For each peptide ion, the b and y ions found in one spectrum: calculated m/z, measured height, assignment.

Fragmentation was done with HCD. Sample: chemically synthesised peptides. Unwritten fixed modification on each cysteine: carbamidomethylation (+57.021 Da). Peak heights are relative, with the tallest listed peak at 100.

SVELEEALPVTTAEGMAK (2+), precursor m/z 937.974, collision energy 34
m/z:1559.799 relInt:3.3 ann:y15
m/z:1446.714 relInt:8.9 ann:y14
m/z:1317.672 relInt:8.5 ann:y13
m/z:1188.629 relInt:13.5 ann:y12
m/z:1117.592 relInt:16.9 ann:y11
m/z:1004.508 relInt:100.0 ann:y10
m/z:907.455 relInt:3.1 ann:y9
m/z:808.387 relInt:12.4 ann:y8
m/z:758.357 relInt:4.6 ann:b7
m/z:707.339 relInt:8.5 ann:y7
m/z:687.320 relInt:3.2 ann:b6
m/z:606.292 relInt:6.4 ann:y6
m/z:558.277 relInt:3.9 ann:b5
m/z:535.254 relInt:10.9 ann:y5
m/z:429.234 relInt:6.2 ann:b4
m/z:406.212 relInt:15.3 ann:y4
m/z:349.190 relInt:2.1 ann:y3
m/z:316.150 relInt:25.2 ann:b3
m/z:218.150 relInt:4.2 ann:y2
m/z:187.108 relInt:19.2 ann:b2
m/z:147.113 relInt:6.1 ann:y1

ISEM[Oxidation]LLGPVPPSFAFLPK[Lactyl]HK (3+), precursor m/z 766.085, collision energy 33
m/z:1340.736 relInt:20.3 ann:y11
m/z:1243.683 relInt:18.6 ann:y10
m/z:1146.631 relInt:7.1 ann:y9
m/z:1059.599 relInt:3.3 ann:y8
m/z:956.512 relInt:5.5 ann:b9
m/z:912.530 relInt:7.6 ann:y7
m/z:841.493 relInt:9.1 ann:y6
m/z:797.443 relInt:2.6 ann:y14^2
m/z:760.391 relInt:10.5 ann:b7
m/z:703.370 relInt:4.9 ann:b6
m/z:694.425 relInt:4.9 ann:y5
m/z:670.872 relInt:100.0 ann:y11^2
m/z:622.345 relInt:7.6 ann:y10^2
m/z:590.285 relInt:11.0 ann:b5
m/z:581.341 relInt:28.4 ann:y4
m/z:477.201 relInt:16.3 ann:b4
m/z:330.166 relInt:3.7 ann:b3
m/z:284.172 relInt:6.0 ann:y2
m/z:201.123 relInt:14.0 ann:b2
m/z:147.113 relInt:11.6 ann:y1

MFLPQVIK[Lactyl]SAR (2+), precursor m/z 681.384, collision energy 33
m/z:1230.720 relInt:1.8 ann:y10
m/z:1083.652 relInt:11.0 ann:y9
m/z:970.568 relInt:100.0 ann:y8
m/z:873.515 relInt:16.0 ann:y7
m/z:745.457 relInt:32.1 ann:y6
m/z:716.380 relInt:1.3 ann:b6
m/z:646.388 relInt:20.7 ann:y5
m/z:542.330 relInt:3.2 ann:y9^2
m/z:533.304 relInt:8.6 ann:y4
m/z:485.788 relInt:31.6 ann:y8^2
m/z:392.200 relInt:6.2 ann:b3
m/z:333.188 relInt:10.3 ann:y3
m/z:279.116 relInt:44.8 ann:b2
m/z:246.156 relInt:2.3 ann:y2
m/z:175.119 relInt:13.9 ann:y1

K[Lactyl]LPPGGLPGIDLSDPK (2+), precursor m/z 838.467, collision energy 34
m/z:1362.726 relInt:21.2 ann:y14
m/z:1265.674 relInt:13.8 ann:y13
m/z:1168.621 relInt:8.6 ann:y12
m/z:941.494 relInt:37.1 ann:y9
m/z:681.867 relInt:66.7 ann:y14^2
m/z:633.340 relInt:5.9 ann:y13^2
m/z:559.316 relInt:5.7 ann:b11^2
m/z:559.309 relInt:5.7 ann:y5
m/z:446.225 relInt:3.5 ann:y4
m/z:411.260 relInt:8.8 ann:b3
m/z:314.207 relInt:11.7 ann:b2
m/z:244.166 relInt:100.0 ann:y2
m/z:147.113 relInt:14.8 ann:y1

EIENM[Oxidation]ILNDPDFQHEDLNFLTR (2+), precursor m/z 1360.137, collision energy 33
m/z:1860.851 relInt:14.9 ann:y15
m/z:1631.781 relInt:100.0 ann:y13
m/z:1419.702 relInt:55.6 ann:y11
m/z:1144.575 relInt:62.1 ann:y9
m/z:1007.516 relInt:31.8 ann:y8
m/z:878.473 relInt:44.4 ann:y7
m/z:816.394 relInt:32.1 ann:y13^2
m/z:763.446 relInt:98.4 ann:y6
m/z:710.354 relInt:16.1 ann:y11^2
m/z:650.362 relInt:21.1 ann:y5
m/z:633.255 relInt:31.5 ann:b5
m/z:536.319 relInt:17.0 ann:y4
m/z:389.251 relInt:12.0 ann:y3
m/z:243.134 relInt:25.9 ann:b2
m/z:175.119 relInt:33.1 ann:y1

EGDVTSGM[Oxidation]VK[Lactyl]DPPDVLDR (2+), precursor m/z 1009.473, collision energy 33
m/z:1516.731 relInt:3.2 ann:y13
m/z:1429.699 relInt:1.9 ann:y12
m/z:1372.678 relInt:1.4 ann:y11
m/z:1225.642 relInt:4.0 ann:y10
m/z:1126.574 relInt:6.7 ann:y9
m/z:926.458 relInt:6.1 ann:y8
m/z:811.431 relInt:100.0 ann:y7
m/z:793.303 relInt:1.7 ann:b8
m/z:714.378 relInt:4.4 ann:y6
m/z:617.325 relInt:3.1 ann:y5
m/z:502.298 relInt:8.6 ann:y4
m/z:403.230 relInt:4.7 ann:y3
m/z:302.098 relInt:6.8 ann:b3
m/z:290.146 relInt:3.1 ann:y2
m/z:175.119 relInt:9.5 ann:y1

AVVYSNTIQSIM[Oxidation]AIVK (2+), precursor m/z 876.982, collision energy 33
m/z:1582.851 relInt:3.4 ann:y14
m/z:1507.782 relInt:7.1 ann:b14
m/z:1483.782 relInt:14.3 ann:y13
m/z:1394.698 relInt:20.0 ann:b13
m/z:1320.719 relInt:35.5 ann:y12
m/z:1233.687 relInt:17.2 ann:y11
m/z:1119.644 relInt:16.6 ann:y10
m/z:1018.597 relInt:27.1 ann:y9
m/z:976.510 relInt:2.4 ann:b9
m/z:905.512 relInt:46.0 ann:y8
m/z:848.451 relInt:2.4 ann:b8
m/z:791.929 relInt:14.5 ann:y14^2
m/z:777.454 relInt:31.5 ann:y7
m/z:735.367 relInt:6.7 ann:b7
m/z:690.422 relInt:10.4 ann:y6
m/z:577.338 relInt:28.4 ann:y5
m/z:520.277 relInt:3.4 ann:b5
m/z:433.245 relInt:8.2 ann:b4
m/z:430.302 relInt:14.1 ann:y4
m/z:359.265 relInt:7.5 ann:y3
m/z:270.181 relInt:78.7 ann:b3
m/z:246.181 relInt:23.7 ann:y2
m/z:171.113 relInt:100.0 ann:b2
m/z:147.113 relInt:51.7 ann:y1

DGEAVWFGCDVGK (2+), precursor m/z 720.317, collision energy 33
m/z:1138.535 relInt:12.2 ann:y10
m/z:1067.498 relInt:26.1 ann:y9
m/z:968.429 relInt:100.0 ann:y8
m/z:805.352 relInt:2.0 ann:b7
m/z:782.350 relInt:61.4 ann:y7
m/z:658.283 relInt:6.3 ann:b6
m/z:635.282 relInt:59.0 ann:y6
m/z:578.260 relInt:9.5 ann:y5
m/z:534.253 relInt:0.8 ann:y9^2
m/z:484.718 relInt:1.0 ann:y8^2
m/z:472.204 relInt:12.1 ann:b5
m/z:418.230 relInt:10.9 ann:y4
m/z:373.135 relInt:74.3 ann:b4
m/z:303.203 relInt:15.5 ann:y3
m/z:302.098 relInt:74.4 ann:b3
m/z:204.134 relInt:17.9 ann:y2
m/z:173.056 relInt:21.9 ann:b2
m/z:147.113 relInt:4.9 ann:y1

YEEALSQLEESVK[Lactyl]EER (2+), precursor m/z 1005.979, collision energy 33
m/z:1718.844 relInt:8.2 ann:y14
m/z:1589.802 relInt:10.2 ann:y13
m/z:1518.765 relInt:20.4 ann:y12
m/z:1405.681 relInt:100.0 ann:y11
m/z:1318.649 relInt:27.5 ann:y10
m/z:1190.590 relInt:45.7 ann:y9
m/z:1077.506 relInt:57.1 ann:y8
m/z:948.463 relInt:28.8 ann:y7
m/z:819.421 relInt:28.5 ann:y6
m/z:732.389 relInt:8.3 ann:y5
m/z:633.320 relInt:16.9 ann:y4
m/z:493.193 relInt:18.6 ann:b4
m/z:433.204 relInt:7.8 ann:y3
m/z:422.156 relInt:34.5 ann:b3
m/z:304.162 relInt:23.7 ann:y2
m/z:293.113 relInt:63.5 ann:b2
m/z:175.119 relInt:31.3 ann:y1

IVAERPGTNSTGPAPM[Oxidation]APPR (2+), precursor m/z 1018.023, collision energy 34
m/z:1466.706 relInt:45.8 ann:y15
m/z:1351.696 relInt:58.3 ann:b14
m/z:1183.607 relInt:34.7 ann:b12
m/z:1126.585 relInt:34.7 ann:b11
m/z:1010.509 relInt:49.1 ann:y10
m/z:811.907 relInt:35.6 ann:y16^2
m/z:733.856 relInt:26.2 ann:y15^2
m/z:569.341 relInt:98.6 ann:b5
m/z:440.262 relInt:38.5 ann:y4
m/z:369.224 relInt:100.0 ann:y3
m/z:284.197 relInt:24.0 ann:b3
m/z:272.172 relInt:18.9 ann:y2
m/z:213.160 relInt:27.6 ann:b2
m/z:175.119 relInt:82.3 ann:y1